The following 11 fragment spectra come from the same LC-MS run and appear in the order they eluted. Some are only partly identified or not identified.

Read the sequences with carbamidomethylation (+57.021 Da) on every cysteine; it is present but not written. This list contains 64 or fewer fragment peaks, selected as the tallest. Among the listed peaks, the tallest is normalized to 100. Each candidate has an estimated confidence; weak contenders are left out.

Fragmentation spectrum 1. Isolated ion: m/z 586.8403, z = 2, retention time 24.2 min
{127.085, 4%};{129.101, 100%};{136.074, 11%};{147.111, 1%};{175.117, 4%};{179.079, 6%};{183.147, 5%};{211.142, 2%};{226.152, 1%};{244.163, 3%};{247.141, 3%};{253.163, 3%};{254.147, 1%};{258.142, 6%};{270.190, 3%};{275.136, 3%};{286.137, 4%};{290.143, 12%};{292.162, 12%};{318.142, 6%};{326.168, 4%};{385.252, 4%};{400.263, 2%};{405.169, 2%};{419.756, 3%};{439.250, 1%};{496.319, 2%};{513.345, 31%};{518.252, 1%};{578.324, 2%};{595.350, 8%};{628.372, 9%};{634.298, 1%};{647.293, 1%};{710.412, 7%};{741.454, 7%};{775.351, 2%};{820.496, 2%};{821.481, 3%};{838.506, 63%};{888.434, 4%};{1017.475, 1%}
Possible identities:
#1 [Carbamyl]-YKPLDLRPK - firm
Calculated monoisotopic mass: 1171.6713 Da
Bonds covered: 7 of 8
Measured neutral mass: 1171.666 Da
Residues whose order the peaks leave open: Y1-K2
Ion assignments:
* 129.10 = y1-H2O+
* 136.07 = Imm-Y
* 147.11 = y1+
* 179.08 = a1+
* 183.15 = int PL-CO
* 211.14 = int PL
* 226.15 = y2-H2O+
* 244.16 = y2+
* 270.19 = int LR
* 318.14 = b2-NH3+
* 326.17 = int PLD
* 400.26 = y3+
* 419.76 = y7++
* 439.25 = int PLDL
* 496.32 = y4-NH3+
* 513.35 = y4+
* 578.32 = precursor-NH3++
* 595.35 = int PLDLR
* 628.37 = y5+
* 741.45 = y6+
* 820.50 = y7-H2O+
* 821.48 = y7-NH3+
* 838.51 = y7+

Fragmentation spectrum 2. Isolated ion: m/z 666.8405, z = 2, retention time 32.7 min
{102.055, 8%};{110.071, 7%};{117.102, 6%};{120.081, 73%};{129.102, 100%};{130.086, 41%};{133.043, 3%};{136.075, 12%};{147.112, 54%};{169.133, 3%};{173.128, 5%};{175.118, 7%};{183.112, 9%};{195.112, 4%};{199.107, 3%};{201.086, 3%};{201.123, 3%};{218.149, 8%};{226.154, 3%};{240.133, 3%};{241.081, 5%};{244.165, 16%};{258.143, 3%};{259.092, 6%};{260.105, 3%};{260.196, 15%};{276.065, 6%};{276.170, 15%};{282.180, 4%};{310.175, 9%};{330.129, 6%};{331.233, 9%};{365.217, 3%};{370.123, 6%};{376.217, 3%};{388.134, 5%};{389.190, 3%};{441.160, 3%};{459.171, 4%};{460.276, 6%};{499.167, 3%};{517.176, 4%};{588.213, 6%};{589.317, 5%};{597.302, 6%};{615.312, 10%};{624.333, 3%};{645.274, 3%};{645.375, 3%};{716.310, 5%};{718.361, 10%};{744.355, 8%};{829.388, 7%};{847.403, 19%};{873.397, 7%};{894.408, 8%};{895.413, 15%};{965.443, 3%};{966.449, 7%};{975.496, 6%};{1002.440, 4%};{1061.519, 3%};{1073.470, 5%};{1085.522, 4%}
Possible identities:
#1 [Gln->pyro-Glu]-QVFKEEEEAIK - firm
Calculated monoisotopic mass: 1331.6609 Da
Bonds covered: 8 of 10
Measured neutral mass: 1331.666 Da
Residues whose order the peaks leave open: Q1-F3
Ion assignments:
* 102.06 = Imm-E
* 120.08 = Imm-F
* 129.10 = y1-H2O+
* 130.09 = y1-NH3+
* 147.11 = y1+
* 183.11 = a2+
* 201.09 = int EA
* 240.13 = int KE-H2O
* 241.08 = int EE-H2O
* 258.14 = int KE
* 259.09 = int EE
* 260.20 = y2+
* 276.17 = int FK
* 330.13 = int EEA
* 331.23 = y3+
* 370.12 = int EEE-H2O
* 388.13 = int EEE
* 459.17 = int EEEA
* 460.28 = y4+
* 517.18 = int EEEE
* 589.32 = y5+
* 597.30 = b5-H2O+
* 615.31 = b5+
* 718.36 = y6+
* 744.36 = b6+
* 829.39 = y7-H2O+
* 847.40 = y7+
* 873.40 = b7+
* 975.50 = y8+
* 1002.44 = b8+
* 1073.47 = b9+

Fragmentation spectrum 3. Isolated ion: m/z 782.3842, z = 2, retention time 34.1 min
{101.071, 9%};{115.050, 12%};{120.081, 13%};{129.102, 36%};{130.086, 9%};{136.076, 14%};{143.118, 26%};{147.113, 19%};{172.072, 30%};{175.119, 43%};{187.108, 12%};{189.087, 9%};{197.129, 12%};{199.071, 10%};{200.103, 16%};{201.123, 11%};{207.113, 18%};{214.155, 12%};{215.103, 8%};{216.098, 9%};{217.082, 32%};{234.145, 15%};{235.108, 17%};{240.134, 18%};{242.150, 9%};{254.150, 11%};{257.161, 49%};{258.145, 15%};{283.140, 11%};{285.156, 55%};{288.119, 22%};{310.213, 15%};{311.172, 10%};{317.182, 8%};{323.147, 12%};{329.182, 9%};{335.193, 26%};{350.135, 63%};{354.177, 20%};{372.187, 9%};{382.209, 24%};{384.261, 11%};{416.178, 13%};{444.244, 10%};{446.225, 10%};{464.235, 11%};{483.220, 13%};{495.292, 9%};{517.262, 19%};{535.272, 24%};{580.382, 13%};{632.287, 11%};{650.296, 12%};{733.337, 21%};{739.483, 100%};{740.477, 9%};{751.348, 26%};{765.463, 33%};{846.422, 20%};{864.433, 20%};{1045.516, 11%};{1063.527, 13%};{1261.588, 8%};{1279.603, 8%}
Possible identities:
#1 [Carbamyl]-AGISEAQLTDAETSK - firm
Calculated monoisotopic mass: 1562.7424 Da
Bonds covered: 13 of 14
Measured neutral mass: 1562.754 Da
Residues whose order the peaks leave open: A6-Q7
Ion assignments:
* 101.07 = Imm-Q
* 115.05 = b1+
* 129.10 = y1-H2O+
* 130.09 = y1-NH3+
* 147.11 = y1+
* 172.07 = b2+
* 234.15 = y2+
* 240.13 = int GIS-H2O
* 257.16 = a3+
* 258.15 = int GIS
* 285.16 = b3+
* 288.12 = int SEA
* 317.18 = y3-H2O+
* 335.19 = y3+
* 354.18 = b4-H2O+
* 372.19 = b4+
* 416.18 = int SEAQ
* 446.23 = y4-H2O+
* 464.24 = y4+
* 483.22 = b5-H2O+
* 517.26 = y5-H2O+
* 535.27 = y5+
* 632.29 = y6-H2O+
* 650.30 = y6+
* 733.34 = y7-H2O+
* 751.35 = y7+
* 846.42 = y8-H2O+
* 864.43 = y8+
* 1045.52 = y10-H2O+
* 1063.53 = y10+
* 1261.59 = y12-H2O+
* 1279.60 = y12+

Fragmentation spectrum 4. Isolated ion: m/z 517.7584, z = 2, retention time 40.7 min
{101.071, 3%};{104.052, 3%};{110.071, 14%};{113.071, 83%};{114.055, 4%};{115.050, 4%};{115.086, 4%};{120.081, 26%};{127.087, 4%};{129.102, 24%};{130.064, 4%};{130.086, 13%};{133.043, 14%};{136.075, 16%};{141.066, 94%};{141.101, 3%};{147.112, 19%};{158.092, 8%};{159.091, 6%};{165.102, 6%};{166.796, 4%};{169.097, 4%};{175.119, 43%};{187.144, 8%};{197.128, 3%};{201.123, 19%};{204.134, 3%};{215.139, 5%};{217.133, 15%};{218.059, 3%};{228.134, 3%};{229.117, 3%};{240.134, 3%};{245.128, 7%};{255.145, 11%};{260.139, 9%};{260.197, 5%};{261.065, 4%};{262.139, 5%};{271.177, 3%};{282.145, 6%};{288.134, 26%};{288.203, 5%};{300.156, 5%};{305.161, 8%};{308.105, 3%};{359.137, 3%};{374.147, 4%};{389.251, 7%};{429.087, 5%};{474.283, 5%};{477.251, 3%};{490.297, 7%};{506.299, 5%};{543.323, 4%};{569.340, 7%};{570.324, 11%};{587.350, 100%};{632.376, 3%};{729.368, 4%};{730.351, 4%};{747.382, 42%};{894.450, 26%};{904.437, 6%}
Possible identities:
#1 [Carbamyl]-PFCPTTIR - firm
Calculated monoisotopic mass: 1033.5015 Da
Bonds covered: 7 of 7
Measured neutral mass: 1033.502 Da
Residues whose order the peaks leave open: none
Ion assignments:
* 113.07 = a1+
* 120.08 = Imm-F
* 133.04 = Imm-C(cam)
* 141.07 = b1+
* 158.09 = y1-NH3+
* 175.12 = y1+
* 187.14 = int TI-CO
* 197.13 = int TI-H2O
* 215.14 = int TI
* 260.14 = a2+
* 271.18 = y2-NH3+
* 282.15 = int PTT-H2O
* 288.13 = b2+
* 288.20 = y2+
* 300.16 = int PTT
* 308.11 = int FC
* 359.14 = int CPT
* 389.25 = y3+
* 490.30 = y4+
* 569.34 = y5-H2O+
* 570.32 = y5-NH3+
* 587.35 = y5+
* 729.37 = y6-H2O+
* 730.35 = y6-NH3+
* 747.38 = y6+
* 894.45 = y7+

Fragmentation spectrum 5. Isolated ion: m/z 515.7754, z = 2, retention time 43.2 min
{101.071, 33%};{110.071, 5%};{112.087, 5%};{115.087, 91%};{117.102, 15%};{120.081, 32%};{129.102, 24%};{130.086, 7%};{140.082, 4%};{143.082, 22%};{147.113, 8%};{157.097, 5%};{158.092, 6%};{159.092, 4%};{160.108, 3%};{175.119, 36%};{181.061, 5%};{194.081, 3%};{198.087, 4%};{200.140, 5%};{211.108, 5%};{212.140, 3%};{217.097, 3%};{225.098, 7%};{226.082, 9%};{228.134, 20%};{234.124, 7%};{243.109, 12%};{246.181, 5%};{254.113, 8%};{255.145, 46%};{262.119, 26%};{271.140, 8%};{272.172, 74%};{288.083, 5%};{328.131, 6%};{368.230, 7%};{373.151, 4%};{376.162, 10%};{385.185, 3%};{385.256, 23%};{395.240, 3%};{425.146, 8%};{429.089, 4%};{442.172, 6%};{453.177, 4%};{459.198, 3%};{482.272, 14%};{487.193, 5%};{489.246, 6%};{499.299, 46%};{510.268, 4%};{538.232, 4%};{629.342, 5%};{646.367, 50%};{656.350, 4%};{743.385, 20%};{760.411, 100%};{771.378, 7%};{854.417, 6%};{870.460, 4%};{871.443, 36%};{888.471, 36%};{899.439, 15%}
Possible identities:
#1 [Carbamyl]-VQNFNLPR - firm
Calculated monoisotopic mass: 1029.5356 Da
Bonds covered: 7 of 7
Measured neutral mass: 1029.536 Da
Residues whose order the peaks leave open: none
Ion assignments:
* 101.07 = Imm-Q
* 112.09 = Imm-R-NH3
* 115.09 = a1+
* 120.08 = Imm-F
* 143.08 = b1+
* 158.09 = y1-NH3+
* 175.12 = y1+
* 200.14 = int NL-CO
* 228.13 = int NL
* 234.12 = int NF-CO
* 243.11 = int QN
* 254.11 = b2-NH3+
* 255.15 = y2-NH3+
* 262.12 = int NF
* 271.14 = b2+
* 272.17 = y2+
* 368.23 = y3-NH3+
* 376.16 = int NFN
* 385.19 = b3+
* 385.26 = y3+
* 482.27 = y4-NH3+
* 489.25 = int NFNL
* 499.30 = y4+
* 629.34 = y5-NH3+
* 646.37 = y5+
* 743.39 = y6-NH3+
* 760.41 = y6+
* 871.44 = y7-NH3+
* 888.47 = y7+

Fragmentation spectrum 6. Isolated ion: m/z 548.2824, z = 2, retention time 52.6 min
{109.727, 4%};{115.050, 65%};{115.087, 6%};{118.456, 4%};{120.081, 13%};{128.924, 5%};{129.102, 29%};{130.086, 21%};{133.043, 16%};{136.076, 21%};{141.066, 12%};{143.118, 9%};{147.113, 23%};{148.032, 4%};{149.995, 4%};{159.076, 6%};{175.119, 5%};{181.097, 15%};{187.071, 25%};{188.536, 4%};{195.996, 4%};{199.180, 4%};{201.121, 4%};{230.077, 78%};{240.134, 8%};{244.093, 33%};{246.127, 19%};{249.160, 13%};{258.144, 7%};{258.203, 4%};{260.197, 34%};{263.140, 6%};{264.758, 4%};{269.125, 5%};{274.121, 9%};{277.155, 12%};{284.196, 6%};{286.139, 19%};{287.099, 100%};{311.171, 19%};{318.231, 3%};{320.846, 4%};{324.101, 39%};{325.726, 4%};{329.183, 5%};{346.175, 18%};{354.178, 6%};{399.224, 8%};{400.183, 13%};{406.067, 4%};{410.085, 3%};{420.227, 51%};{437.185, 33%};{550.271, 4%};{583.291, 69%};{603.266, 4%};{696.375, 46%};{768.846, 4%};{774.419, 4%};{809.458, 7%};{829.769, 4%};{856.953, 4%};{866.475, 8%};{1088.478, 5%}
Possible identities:
#1 [Carbamyl]-ADGLIYCLK - firm
Calculated monoisotopic mass: 1094.5430 Da
Bonds covered: 8 of 8
Measured neutral mass: 1094.550 Da
Residues whose order the peaks leave open: none
Ion assignments:
* 115.05 = b1+
* 129.10 = y1-H2O+
* 130.09 = y1-NH3+
* 133.04 = Imm-C(cam)
* 136.08 = Imm-Y
* 147.11 = y1+
* 230.08 = b2+
* 246.13 = int CL-CO
* 249.16 = int IY-CO
* 260.20 = y2+
* 274.12 = int CL
* 277.16 = int IY
* 284.20 = int GLI
* 286.14 = int DGL
* 287.10 = b3+
* 324.10 = int YC
* 399.22 = int DGLI
* 400.18 = b4+
* 420.23 = y3+
* 437.19 = int IYC
* 550.27 = int LIYC
* 583.29 = y4+
* 696.38 = y5+
* 809.46 = y6+
* 866.48 = y7+

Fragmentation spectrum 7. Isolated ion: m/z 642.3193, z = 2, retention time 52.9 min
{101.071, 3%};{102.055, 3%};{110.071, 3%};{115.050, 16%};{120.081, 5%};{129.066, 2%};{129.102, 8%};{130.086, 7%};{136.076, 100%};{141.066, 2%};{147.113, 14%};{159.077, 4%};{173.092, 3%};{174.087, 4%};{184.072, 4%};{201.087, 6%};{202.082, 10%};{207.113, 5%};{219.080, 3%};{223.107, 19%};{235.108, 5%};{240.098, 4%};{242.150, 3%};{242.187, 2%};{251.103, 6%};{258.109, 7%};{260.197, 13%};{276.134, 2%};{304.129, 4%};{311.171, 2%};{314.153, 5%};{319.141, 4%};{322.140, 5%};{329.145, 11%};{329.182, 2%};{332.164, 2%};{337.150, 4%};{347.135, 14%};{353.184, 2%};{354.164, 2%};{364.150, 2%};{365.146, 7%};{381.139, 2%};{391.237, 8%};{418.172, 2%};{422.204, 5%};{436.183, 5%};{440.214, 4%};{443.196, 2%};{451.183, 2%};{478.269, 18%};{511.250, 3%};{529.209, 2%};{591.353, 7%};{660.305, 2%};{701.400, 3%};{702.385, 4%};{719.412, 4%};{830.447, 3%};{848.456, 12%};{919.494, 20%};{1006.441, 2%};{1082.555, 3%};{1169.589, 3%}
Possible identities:
#1 [Carbamyl]-ASYAEQLSMLK - firm
Calculated monoisotopic mass: 1282.6227 Da
Bonds covered: 10 of 10
Measured neutral mass: 1282.624 Da
Residues whose order the peaks leave open: none
Ion assignments:
* 101.07 = Imm-Q
* 102.06 = Imm-E
* 115.05 = b1+
* 129.10 = y1-H2O+
* 130.09 = y1-NH3+
* 136.08 = Imm-Y
* 147.11 = y1+
* 173.09 = int AE-CO
* 174.09 = a2+
* 184.07 = b2-H2O+
* 201.09 = int AE
* 202.08 = b2+
* 207.11 = int YA-CO
* 219.08 = int SM
* 223.11 = int SY-CO
* 235.11 = int YA
* 240.10 = int EQ-H2O
* 242.15 = int QL
* 242.19 = y2-H2O+
* 251.10 = int SY
* 258.11 = int EQ
* 260.20 = y2+
* 304.13 = int SYA-H2O
* 311.17 = int QLS-H2O
* 314.15 = int LSM-H2O
* 322.14 = int SYA
* 329.15 = int AEQ
* 329.18 = int QLS
* 332.16 = int LSM
* 337.15 = a3+
* 347.14 = b3-H2O+
* 364.15 = int YAE
* 365.15 = b3+
* 391.24 = y3+
* 418.17 = b4-H2O+
* 436.18 = b4+
* 451.18 = int SYAE
* 478.27 = y4+
* 591.35 = y5+
* 701.40 = y6-H2O+
* 702.39 = y6-NH3+
* 719.41 = y6+
* 830.45 = y7-H2O+
* 848.46 = y7+
* 919.49 = y8+
* 1082.56 = y9+
* 1169.59 = y10+

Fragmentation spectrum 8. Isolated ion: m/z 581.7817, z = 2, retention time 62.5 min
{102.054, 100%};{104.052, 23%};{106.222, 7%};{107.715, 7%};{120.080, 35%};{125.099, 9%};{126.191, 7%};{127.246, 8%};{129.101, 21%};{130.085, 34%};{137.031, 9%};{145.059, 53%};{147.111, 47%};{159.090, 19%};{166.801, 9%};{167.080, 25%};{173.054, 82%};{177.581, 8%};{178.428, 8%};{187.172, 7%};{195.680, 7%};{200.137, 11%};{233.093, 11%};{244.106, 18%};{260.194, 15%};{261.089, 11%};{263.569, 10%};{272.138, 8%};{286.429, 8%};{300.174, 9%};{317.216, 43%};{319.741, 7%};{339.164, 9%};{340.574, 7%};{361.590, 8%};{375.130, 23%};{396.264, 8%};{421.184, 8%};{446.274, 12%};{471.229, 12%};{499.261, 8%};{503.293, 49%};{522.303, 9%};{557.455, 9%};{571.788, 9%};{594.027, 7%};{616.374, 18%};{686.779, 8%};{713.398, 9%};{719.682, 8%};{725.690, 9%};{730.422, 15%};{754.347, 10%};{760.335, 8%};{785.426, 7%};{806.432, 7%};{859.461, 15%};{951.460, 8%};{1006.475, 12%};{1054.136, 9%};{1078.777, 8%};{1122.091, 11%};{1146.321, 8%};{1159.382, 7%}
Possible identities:
#1 [Carbamyl]-EMENLWGIK - firm
Calculated monoisotopic mass: 1161.5488 Da
Bonds covered: 8 of 8
Measured neutral mass: 1161.549 Da
Residues whose order the peaks leave open: none
Ion assignments:
* 102.05 = Imm-E
* 104.05 = Imm-M
* 129.10 = y1-H2O+
* 130.09 = y1-NH3+
* 145.06 = a1+
* 147.11 = y1+
* 159.09 = Imm-W
* 173.05 = b1+
* 233.09 = int ME-CO
* 244.11 = int WG
* 260.19 = y2+
* 261.09 = int ME
* 317.22 = y3+
* 375.13 = int MEN
* 471.23 = int NLWG
* 503.29 = y4+
* 616.37 = y5+
* 713.40 = y6-NH3+
* 730.42 = y6+
* 859.46 = y7+

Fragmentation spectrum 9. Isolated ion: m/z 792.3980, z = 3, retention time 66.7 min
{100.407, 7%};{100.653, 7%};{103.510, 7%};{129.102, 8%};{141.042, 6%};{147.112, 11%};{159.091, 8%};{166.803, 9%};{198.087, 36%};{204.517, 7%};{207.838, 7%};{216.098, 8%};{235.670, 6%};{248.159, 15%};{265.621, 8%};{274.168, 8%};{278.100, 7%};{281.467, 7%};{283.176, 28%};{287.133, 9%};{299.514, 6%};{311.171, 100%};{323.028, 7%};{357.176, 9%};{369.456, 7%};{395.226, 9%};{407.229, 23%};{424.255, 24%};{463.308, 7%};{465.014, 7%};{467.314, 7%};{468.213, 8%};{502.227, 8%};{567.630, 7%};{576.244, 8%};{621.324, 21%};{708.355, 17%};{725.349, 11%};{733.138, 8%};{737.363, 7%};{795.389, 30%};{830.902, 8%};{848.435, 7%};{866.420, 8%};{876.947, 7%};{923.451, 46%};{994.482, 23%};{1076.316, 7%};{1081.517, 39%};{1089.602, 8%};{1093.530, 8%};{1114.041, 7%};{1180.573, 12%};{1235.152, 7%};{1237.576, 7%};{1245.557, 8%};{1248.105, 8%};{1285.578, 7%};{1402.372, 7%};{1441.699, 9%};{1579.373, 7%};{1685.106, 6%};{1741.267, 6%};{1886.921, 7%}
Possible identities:
#1 [Carbamyl]-GPLLEDGALSQAVSAGASSPEFTK - firm
Calculated monoisotopic mass: 2374.1652 Da
Bonds covered: 15 of 23
Measured neutral mass: 2374.172 Da
Residues whose order the peaks leave open: G1-P2, E5-G7, A8-A12, P20-E21
Ion assignments:
* 129.10 = y1-H2O+
* 147.11 = y1+
* 198.09 = b2+
* 216.10 = int SQ
* 248.16 = y2+
* 283.18 = a3+
* 287.13 = int SQA
* 311.17 = b3+
* 357.18 = int DGAL
* 395.23 = y3+
* 424.26 = b4+
* 621.32 = y5+
* 708.36 = y6+
* 725.35 = b7+
* 795.39 = y7+
* 866.42 = y8+
* 923.45 = y9+
* 994.48 = y10+
* 1081.52 = y11+
* 1180.57 = y12+

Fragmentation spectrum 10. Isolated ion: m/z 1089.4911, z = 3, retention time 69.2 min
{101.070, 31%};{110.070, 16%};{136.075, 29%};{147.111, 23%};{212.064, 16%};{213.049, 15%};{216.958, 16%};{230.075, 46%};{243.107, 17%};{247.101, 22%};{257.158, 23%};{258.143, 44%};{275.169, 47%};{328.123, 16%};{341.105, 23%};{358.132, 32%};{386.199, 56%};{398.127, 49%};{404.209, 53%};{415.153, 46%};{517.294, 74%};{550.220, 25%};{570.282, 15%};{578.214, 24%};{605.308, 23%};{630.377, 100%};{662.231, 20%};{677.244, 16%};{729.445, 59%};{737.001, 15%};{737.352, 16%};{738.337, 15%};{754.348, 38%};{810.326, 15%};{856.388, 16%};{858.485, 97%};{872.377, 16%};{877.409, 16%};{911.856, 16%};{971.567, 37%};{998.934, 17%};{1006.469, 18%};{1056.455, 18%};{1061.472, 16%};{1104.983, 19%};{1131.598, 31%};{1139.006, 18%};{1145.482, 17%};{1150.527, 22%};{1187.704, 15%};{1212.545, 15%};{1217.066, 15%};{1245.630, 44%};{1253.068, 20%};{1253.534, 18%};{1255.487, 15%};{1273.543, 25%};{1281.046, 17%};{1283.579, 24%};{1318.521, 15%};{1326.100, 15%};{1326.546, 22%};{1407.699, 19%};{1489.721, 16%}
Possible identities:
#1 DNQGYTPLHWACYN[Deamidated]GNENCIEVLLEQK - fair
#2 DNQGYTPLHWACYNGN[Deamidated]ENCIEVLLEQK - speculative
#3 DNQGYTPLHWACYNGNENCIEVLLEQK selected as M+1 - speculative
Measured neutral mass: 3265.451 Da
Ion assignments (first sequence):
* 101.07 = Imm-Q
* 110.07 = Imm-H
* 136.08 = Imm-Y
* 147.11 = y1+
* 212.06 = b2-H2O+
* 213.05 = b2-NH3+
* 230.08 = b2+
* 243.11 = int NQ
* 257.16 = y2-H2O+
* 258.14 = y2-NH3+
* 275.17 = y2+
* 341.11 = b3-NH3+
* 358.13 = b3+
* 386.20 = y3-H2O+
* 398.13 = b4-NH3+
* 404.21 = y3+
* 415.15 = b4+
* 517.29 = y4+
* 550.22 = a5+
* 578.21 = b5+
* 630.38 = y5+
* 662.23 = b6-NH3+
* 729.45 = y6+
* 858.49 = y7+
* 872.38 = b8-NH3+
* 971.57 = y8+
* 1131.60 = y9+
* 1245.63 = y10+
* 1283.58 = b11+

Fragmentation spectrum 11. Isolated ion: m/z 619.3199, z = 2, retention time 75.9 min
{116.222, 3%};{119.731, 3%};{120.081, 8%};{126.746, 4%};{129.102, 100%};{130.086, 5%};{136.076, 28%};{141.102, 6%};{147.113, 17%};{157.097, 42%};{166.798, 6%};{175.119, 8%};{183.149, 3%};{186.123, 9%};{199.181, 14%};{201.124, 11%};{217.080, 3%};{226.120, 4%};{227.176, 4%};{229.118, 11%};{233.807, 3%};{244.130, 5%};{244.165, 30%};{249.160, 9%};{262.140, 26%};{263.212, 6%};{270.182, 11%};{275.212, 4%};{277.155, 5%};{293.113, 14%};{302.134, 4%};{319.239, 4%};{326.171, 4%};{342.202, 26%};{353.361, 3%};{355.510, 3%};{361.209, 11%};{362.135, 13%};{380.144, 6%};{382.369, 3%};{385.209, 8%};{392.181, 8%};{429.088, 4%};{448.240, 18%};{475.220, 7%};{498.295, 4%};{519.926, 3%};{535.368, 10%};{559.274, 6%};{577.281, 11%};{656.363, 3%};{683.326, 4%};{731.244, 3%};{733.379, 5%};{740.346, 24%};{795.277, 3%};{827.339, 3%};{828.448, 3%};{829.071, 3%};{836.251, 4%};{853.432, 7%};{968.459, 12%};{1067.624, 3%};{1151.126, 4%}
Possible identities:
#1 [Carbamyl]-LLDLYESVDK - firm
Calculated monoisotopic mass: 1236.6238 Da
Bonds covered: 9 of 9
Measured neutral mass: 1236.625 Da
Residues whose order the peaks leave open: none
Ion assignments:
* 129.10 = a1+
* 130.09 = y1-NH3+
* 136.08 = Imm-Y
* 147.11 = y1+
* 157.10 = b1+
* 201.12 = int LD-CO
* 217.08 = int ES
* 229.12 = int LD
* 244.13 = y2-H2O+
* 249.16 = int LY-CO
* 262.14 = y2+
* 270.18 = b2+
* 277.16 = int LY
* 293.11 = int YE
* 302.13 = int SVD
* 342.20 = int LDL
* 361.21 = y3+
* 362.14 = int YES-H2O
* 380.14 = int YES
* 385.21 = b3+
* 392.18 = int DLY
* 448.24 = y4+
* 498.30 = b4+
* 559.27 = y5-H2O+
* 577.28 = y5+
* 740.35 = y6+
* 853.43 = y7+
* 968.46 = y8+

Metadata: The sample under study is from Homo sapiens. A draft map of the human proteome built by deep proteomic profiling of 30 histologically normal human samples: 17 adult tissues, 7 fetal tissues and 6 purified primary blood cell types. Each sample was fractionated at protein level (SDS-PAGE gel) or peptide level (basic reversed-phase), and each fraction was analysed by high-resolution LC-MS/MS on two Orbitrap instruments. Sample conditions: clinical group: histologically normal; time: adult; material: CD4+ T cells; extract: basic reversed-phase peptide fractionation; method: basic reversed-phase fractionation, LTQ Orbitrap Velos; fraction: 10. Peptides were produced with trypsin as the protease. Fragment ions were generated by HCD.